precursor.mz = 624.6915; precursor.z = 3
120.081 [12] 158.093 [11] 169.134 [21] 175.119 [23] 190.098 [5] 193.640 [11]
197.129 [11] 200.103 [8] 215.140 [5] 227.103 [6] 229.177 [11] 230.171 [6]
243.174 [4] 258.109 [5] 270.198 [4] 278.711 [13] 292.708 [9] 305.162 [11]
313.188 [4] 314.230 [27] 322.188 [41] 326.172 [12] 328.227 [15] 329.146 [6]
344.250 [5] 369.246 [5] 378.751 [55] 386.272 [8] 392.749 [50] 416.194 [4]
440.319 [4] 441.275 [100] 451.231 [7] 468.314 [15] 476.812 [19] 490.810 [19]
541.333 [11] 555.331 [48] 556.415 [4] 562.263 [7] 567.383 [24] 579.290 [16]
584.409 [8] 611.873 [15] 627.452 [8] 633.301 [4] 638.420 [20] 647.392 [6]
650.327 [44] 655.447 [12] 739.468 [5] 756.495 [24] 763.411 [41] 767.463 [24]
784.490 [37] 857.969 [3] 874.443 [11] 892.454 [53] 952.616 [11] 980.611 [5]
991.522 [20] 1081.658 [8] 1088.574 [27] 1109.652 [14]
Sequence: [+229.1629]-RVVAEPVELAQEFR - 0.99
Chemical formula: C81[13C]4H139N22[15N]O24 | Calculated mass: 1871.0468 Da | Bonds covered: 13 of 13 | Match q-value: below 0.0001 | Organism: Mus musculus | Stretches of unproven order: none
Annotation: 120.081 F immonium | 158.093 y1-NH3 | 169.134 int(PV-CO) | 175.119 y1 | 193.640 b1++ | 197.129 int(PV) | 200.103 int(AQ) | 227.103 int(EP) | 230.171 cleaved tag | 243.174 b2++ | 258.109 int(QE) | 292.708 b3++ | 305.162 y2-NH3 | 313.188 int(LAQ) | 322.188 y2 | 326.172 int(EPV) | 328.227 b4++ | 329.146 int(AQE) | 386.272 b1 | 392.749 b5++ | 441.275 b6++ | 451.231 y3 | 468.314 b2-NH3 | 490.810 b7++ | 555.331 b8++ | 556.415 a3 | 562.263 y4-NH3 | 567.383 b3-NH3 | 579.290 y4 | 584.409 b3 | 611.873 b9++ | 627.452 a4 | 633.301 y5-NH3 | 638.420 b4-NH3 | 647.392 b10++ | 650.327 y5 | 655.447 b4 | 756.495 a5 | 763.411 y6 | 767.463 b5-NH3 | 784.490 b5 | 874.443 y7-H2O | 892.454 y7 | 952.616 a7 | 980.611 b7 | 991.522 y8 | 1081.658 a8 | 1088.574 y9 | 1109.652 b8

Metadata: The sample material stems from Mus musculus. The sample: material: spinal cord, Triton X-100 insoluble fraction; extract: 0.5% Triton X-100 insoluble fraction. Protease for the digest: trypsin. Acquisition was done on Orbitrap Fusion Lumos.